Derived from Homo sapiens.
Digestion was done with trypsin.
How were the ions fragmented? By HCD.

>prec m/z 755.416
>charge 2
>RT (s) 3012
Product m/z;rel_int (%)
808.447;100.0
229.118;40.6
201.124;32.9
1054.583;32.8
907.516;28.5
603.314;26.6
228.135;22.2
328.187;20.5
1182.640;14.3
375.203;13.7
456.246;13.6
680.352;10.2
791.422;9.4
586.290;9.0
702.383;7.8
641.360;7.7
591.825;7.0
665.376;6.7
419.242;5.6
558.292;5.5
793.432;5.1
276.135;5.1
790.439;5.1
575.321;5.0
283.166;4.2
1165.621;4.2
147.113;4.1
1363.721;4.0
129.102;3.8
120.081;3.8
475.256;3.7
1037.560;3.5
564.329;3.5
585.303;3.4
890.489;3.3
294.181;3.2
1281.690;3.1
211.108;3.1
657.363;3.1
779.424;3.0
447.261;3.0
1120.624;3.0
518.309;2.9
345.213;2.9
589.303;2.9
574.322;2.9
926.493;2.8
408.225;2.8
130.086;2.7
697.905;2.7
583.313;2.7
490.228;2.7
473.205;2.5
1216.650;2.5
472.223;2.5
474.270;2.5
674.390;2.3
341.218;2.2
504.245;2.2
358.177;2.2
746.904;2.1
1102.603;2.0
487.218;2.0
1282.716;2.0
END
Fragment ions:
* 147.113 = y1 +K
* 294.181 = y2 +F
* 408.225 = y3 +N
* 564.329 = y4 +R
* 808.447 = y6 +PF
* 907.516 = y7 +V
* 1054.583 = y8 +F
* 1182.640 = y9 +Q
* 591.825 = y9^2
* 641.360 = y10^2 +V
* 697.905 = y11^2 +I
* 229.118 = b2 +DI
* 328.187 = b3 +V
* 456.246 = b4 +Q
* 603.314 = b5 +F
* 702.383 = b6 +V
* 1102.603 = b9 +PFR
* 1216.650 = b10 +N
* 1363.721 = b11 +F
* 129.102 = y1-18
* 130.086 = y1-17
* 791.422 = y6-17
* 890.489 = y7-17
* 1037.560 = y8-17
* 1165.621 = y9-17
* 583.313 = y9-17^2
* 211.108 = b2-18
* 585.303 = b5-18
* 586.290 = b5-17
* 201.124 = a2
* 575.321 = a5
* 674.390 = a6
* 746.904 = precursor-17^2
* 228.135 = internal-VQ
* 276.135 = internal-QF
* 341.218 = internal-IVQ
* 375.203 = internal-VQF
* 474.270 = internal-VQFV
* 120.081 = Imm-F
Putative peptide: DIVQFVPFRNFK
Est. probability: 99%
Calculated monoisotopic mass: 1508.8140 Da
Cleavages seen: 10 of 11
From protein: Copine-4 (CPNE4, Q96A23)
Position in protein: 501-512
Taxon: Homo sapiens
Observed mass: 1508.817 Da